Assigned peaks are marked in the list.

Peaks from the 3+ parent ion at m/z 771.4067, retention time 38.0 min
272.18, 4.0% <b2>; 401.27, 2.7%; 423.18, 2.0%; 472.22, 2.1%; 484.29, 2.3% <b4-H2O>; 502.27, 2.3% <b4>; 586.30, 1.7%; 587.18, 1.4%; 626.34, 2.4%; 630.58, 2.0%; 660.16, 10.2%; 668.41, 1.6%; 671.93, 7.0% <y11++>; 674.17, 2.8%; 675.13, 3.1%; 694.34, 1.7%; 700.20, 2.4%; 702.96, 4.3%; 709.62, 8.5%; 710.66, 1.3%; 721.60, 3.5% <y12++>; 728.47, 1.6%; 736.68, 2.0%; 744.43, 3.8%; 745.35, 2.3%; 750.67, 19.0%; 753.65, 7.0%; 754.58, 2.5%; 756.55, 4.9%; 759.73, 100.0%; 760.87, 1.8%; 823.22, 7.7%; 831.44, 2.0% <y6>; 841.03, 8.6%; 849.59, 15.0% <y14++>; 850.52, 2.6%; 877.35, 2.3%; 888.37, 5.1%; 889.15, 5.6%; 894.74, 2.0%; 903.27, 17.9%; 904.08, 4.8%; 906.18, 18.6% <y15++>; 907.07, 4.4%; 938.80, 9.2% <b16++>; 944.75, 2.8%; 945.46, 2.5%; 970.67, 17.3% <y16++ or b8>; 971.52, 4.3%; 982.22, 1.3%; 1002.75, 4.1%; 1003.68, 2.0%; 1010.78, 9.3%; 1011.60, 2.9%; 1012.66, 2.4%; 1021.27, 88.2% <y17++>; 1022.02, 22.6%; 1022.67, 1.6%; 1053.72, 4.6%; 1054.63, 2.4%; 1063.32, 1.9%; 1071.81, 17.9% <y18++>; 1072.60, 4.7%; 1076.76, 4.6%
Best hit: (cam)-ITTEIQQVGLEVLHEENFR
Estimated confidence: 85%
Could also be: something unlisted (15%)
Modified residues: carbamidomethylation on the N-terminus; Precursor error: +7.5 ppm; Intensity explained: 36%; Backbone bonds with an ion: 8 of 18; Protein: Probable fatty acid methyltransferase Rv3720 (Rv3720, O69687); Taxon: Mycobacterium tuberculosis; Measured neutral mass: 2311.198 Da; Stretches of unproven order: T3-E4, G9-L13, H14-E16, N17-R19

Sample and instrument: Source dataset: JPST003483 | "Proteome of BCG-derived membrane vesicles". Sample organism: Mycobacterium tuberculosis variant bovis BCG. Sample details: strain: BCG; material: membrane vesicles; extract: SDS-PAGE in-gel tryptic digest. Digestion: trypsin. Spectra from LTQ Orbitrap Velos Pro. MS2 resolution: low (0.5 m/z tolerance).